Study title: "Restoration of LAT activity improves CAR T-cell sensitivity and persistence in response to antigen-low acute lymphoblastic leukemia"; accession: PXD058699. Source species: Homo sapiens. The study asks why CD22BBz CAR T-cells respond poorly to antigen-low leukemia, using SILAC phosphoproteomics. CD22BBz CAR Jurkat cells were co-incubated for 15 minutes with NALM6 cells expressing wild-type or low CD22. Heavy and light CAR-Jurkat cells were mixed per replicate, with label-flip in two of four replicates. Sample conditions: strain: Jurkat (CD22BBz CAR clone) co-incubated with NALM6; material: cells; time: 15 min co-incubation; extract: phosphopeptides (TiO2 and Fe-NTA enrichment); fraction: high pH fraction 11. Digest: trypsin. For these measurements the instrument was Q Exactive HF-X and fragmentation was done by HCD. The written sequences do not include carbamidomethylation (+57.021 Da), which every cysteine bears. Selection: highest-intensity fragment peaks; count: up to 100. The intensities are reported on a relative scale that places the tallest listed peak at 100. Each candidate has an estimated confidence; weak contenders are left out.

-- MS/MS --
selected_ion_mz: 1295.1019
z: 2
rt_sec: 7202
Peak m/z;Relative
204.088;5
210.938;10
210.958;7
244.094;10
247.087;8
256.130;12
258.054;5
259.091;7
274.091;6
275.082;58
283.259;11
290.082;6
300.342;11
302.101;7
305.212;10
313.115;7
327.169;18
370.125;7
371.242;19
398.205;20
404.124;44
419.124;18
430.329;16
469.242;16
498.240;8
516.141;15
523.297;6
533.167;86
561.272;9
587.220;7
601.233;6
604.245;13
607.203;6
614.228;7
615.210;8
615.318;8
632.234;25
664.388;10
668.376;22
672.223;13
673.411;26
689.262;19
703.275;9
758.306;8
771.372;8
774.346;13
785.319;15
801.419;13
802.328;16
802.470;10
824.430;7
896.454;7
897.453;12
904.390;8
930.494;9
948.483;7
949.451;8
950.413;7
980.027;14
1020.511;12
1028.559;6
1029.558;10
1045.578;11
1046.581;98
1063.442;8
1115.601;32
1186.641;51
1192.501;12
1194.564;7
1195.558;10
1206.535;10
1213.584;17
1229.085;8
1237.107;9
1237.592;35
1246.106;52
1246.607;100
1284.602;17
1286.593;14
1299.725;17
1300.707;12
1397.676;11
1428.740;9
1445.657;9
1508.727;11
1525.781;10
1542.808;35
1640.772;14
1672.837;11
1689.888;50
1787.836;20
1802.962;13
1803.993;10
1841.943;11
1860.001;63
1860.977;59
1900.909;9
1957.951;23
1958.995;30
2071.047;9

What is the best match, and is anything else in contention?
NCEEVGLFNELAS[+79.9663]PFENEFK[+4.0251]K[+4.0251]
Estimated confidence: 0.99
Also possible: none found

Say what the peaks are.
ion	m/z
internal NE	244.094
a2	247.087
b2-NH3	258.054
internal EE	259.091
b2	275.082
y2	283.259
internal CE	290.082
b3	404.124
internal CEE	419.124
y3	430.329
b4-NH3	516.141
b4	533.167
b5-H2O	614.228
b5-NH3	615.210
b5	632.234
b6-NH3	672.223
y5	673.411
b6	689.262
a7	774.346
b7-NH3	785.319
b7	802.328
y6	802.470
y16-H3PO4++	930.494
y17-H3PO4++	980.027
y17-NH3++	1020.511
y8-H2O	1028.559
y8-NH3	1029.558
y8	1046.581
b9	1063.442
y9-H3PO4	1115.601
y10-H3PO4	1186.641
b10	1192.501
y9-H2O	1195.558
y9	1213.584
y20-H2O++	1229.085
precursor-H3PO4++	1246.106
precursor-H3PO4++ 13C	1246.607
y10	1284.602
precursor-NH3++	1286.593
y11-H3PO4	1299.725
y11	1397.676
y12-H3PO4	1428.740
b13-H3PO4	1445.657
y12-H2O	1508.727
y13-H3PO4	1542.808
y13	1640.772
y14-H3PO4	1689.888
y14	1787.836
y15-H3PO4	1802.962
y16-H3PO4	1860.001
y15	1900.909
y16	1957.951

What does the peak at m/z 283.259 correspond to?
m/z 283.259 = y2; the last 2 residues (KK), charge 1+.